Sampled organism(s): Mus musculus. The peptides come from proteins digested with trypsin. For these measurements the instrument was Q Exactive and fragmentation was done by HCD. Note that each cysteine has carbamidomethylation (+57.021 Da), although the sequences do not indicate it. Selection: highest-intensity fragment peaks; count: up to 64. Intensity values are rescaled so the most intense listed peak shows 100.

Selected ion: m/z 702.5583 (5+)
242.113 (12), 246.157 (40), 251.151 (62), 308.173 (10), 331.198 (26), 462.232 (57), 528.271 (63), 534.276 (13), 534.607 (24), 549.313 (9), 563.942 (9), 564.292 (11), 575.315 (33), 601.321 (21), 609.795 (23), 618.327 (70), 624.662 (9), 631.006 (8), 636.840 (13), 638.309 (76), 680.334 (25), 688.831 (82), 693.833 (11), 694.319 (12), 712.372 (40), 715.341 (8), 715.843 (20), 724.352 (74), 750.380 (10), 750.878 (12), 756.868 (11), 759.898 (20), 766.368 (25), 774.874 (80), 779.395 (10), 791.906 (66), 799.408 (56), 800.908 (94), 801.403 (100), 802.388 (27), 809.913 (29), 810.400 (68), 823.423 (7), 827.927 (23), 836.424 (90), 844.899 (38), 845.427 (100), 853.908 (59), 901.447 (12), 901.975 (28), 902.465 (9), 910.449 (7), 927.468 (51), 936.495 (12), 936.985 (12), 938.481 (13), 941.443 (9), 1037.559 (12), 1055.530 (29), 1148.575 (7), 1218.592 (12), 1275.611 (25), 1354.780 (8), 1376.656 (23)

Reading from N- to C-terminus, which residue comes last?
The residue is arginine (R).

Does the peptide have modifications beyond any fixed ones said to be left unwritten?
No.

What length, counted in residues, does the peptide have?
A total of 34 residues.

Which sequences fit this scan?
  LHGLQTVSVHEASGTTAISATATGYQQSHLSEAR [0.99]

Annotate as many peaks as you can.
ion	m/z
y(2)	246.157
b(2)	251.151
b(3)	308.173
y(4)	462.232
y(9)²⁺	528.271
b(5)	549.313
y(5)	575.315
b(11)²⁺	601.321
y(10)²⁺	609.795
b(12)²⁺	636.840
y(11)²⁺	638.309
y(12)²⁺	688.831
y(6)	712.372
y(13)-H2O²⁺	715.341
y(13)-NH3²⁺	715.843
y(13)²⁺	724.352
b(15)-H2O²⁺	750.380
b(15)-NH3²⁺	750.878
y(14)-NH3²⁺	766.368
y(14)²⁺	774.874
y(7)	799.408
b(16)-H2O²⁺	800.908
b(16)-NH3²⁺	801.403
b(16)²⁺	809.913
y(15)²⁺	810.400
b(17)-H2O²⁺	836.424
y(16)-H2O²⁺	844.899
b(17)²⁺	845.427
y(16)²⁺	853.908
y(17)-H2O²⁺	901.447
b(18)²⁺	901.975
y(17)²⁺	910.449
y(8)	927.468
b(19)-H2O²⁺	936.495
b(19)-NH3²⁺	936.985
y(9)	1055.530
y(10)	1218.592
y(11)	1275.611
y(12)	1376.656

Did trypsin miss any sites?
No missed cleavages.

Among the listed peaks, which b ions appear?
b2, b3, b5, b11, b12, b16, b17 and b18.

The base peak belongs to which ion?
At m/z 801.403: b(16)-NH3²⁺, corresponding to the first 16 residues (LHGLQTVSVHEASGTT), charge 2+ after loss of ammonia.